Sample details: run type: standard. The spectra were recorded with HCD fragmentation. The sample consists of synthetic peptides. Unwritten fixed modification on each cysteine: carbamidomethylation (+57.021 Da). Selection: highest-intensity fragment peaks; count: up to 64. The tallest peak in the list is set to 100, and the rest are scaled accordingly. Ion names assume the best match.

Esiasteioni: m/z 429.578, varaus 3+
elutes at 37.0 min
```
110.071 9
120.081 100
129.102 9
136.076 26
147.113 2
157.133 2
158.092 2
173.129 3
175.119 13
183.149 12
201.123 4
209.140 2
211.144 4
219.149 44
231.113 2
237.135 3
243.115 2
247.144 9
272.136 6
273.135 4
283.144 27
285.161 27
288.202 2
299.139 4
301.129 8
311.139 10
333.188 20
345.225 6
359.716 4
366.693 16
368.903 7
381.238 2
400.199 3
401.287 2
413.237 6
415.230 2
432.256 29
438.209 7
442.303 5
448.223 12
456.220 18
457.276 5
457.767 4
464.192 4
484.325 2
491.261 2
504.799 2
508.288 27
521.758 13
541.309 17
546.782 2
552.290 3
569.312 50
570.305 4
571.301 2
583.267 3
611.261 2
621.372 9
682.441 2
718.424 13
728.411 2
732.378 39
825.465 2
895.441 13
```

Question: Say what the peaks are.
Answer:
136.076 → imm. Y
158.092 → y1-NH3
175.119 → y1
272.136 → b2
288.202 → y2
345.225 → y3
359.716 → y6++
438.209 → b4-H2O
456.220 → b4
491.261 → y4-NH3
508.288 → y4
621.372 → y5
718.424 → y6

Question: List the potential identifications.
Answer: RDPSIPIYGLR
Match probability: 99%

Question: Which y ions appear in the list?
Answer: y1, y2, y3, y4, y5 and y6.

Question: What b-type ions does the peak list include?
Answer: b2 and b4.

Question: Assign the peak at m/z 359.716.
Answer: The signal at m/z 359.716 corresponds to y6++, namely the last 6 residues (PIYGLR), charge 2+.